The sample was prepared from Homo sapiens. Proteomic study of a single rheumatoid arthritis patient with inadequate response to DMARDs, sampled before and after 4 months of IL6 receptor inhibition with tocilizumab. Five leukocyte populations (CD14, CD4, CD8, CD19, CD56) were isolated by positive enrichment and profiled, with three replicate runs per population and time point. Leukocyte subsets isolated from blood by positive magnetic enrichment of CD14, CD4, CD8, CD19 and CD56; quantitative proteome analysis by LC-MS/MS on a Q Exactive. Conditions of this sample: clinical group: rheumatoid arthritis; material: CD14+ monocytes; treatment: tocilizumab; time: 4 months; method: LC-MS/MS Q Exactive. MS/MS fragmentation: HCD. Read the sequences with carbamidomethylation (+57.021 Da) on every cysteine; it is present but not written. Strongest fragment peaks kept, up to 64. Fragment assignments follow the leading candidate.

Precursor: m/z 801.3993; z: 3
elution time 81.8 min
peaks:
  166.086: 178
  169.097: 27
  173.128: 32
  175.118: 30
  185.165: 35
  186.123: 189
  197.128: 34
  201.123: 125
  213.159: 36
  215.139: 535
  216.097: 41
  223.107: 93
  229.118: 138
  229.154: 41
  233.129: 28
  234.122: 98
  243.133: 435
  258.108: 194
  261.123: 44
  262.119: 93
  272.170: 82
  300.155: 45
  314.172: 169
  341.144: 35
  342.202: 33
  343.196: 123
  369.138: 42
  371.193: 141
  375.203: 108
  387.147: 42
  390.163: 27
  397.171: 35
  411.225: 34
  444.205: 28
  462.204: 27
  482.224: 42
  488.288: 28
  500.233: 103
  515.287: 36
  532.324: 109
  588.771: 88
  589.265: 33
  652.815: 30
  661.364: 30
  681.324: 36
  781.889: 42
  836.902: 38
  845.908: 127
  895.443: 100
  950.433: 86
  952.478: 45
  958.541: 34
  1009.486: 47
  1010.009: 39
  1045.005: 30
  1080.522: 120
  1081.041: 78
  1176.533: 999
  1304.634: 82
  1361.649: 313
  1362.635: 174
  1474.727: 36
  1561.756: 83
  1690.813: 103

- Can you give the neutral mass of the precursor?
  The m/z less the proton mass (1.00728), all multiplied by 3, is 2401.176 Da.

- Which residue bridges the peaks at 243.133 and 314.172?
  Taking the difference yields 71.039, in agreement with alanine (A), residue mass 71.037.

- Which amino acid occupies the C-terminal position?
  R = arginine.

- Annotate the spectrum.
  175.12 is y1 +R, 272.17 is y2 +P, 532.32 is y4 +FL, 661.36 is y5 +E, 950.43 is y7 +CE, 1176.53 is y9 +PE, 588.77 is y9^2, 1304.63 is y10 +K, 652.82 is y10^2, 1361.65 is y11 +G, 681.32 is y11^2, 1474.73 is y12 +L, 1561.76 is y13 +S, 1690.81 is y14 +E, 845.91 is y14^2, 895.44 is y15^2 +V, 1045.01 is y18^2 +ADI, 1080.52 is y19^2 +A, 243.13 is b2 +LE, 314.17 is b3 +A, 500.23 is b5 +AD, 1009.49 is b18^2, 836.90 is y14-18^2, 482.22 is b5-18, 215.14 is a2, 173.13 is int(SL-28), 185.17 is int(IV-28), 186.12 is int(GK), 201.12 is int(SL), 213.16 is int(IV), 229.12 is int(DI), 258.11 is int(AAD), 300.16 is int(ADI), 342.20 is int(IVE), 371.19 is int(AADI), 387.15 is int(EAAD)

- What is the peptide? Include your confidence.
  LEAADIVESLGKPECEEFLPR
Confidence in the match: confident, 99%
Also possible: -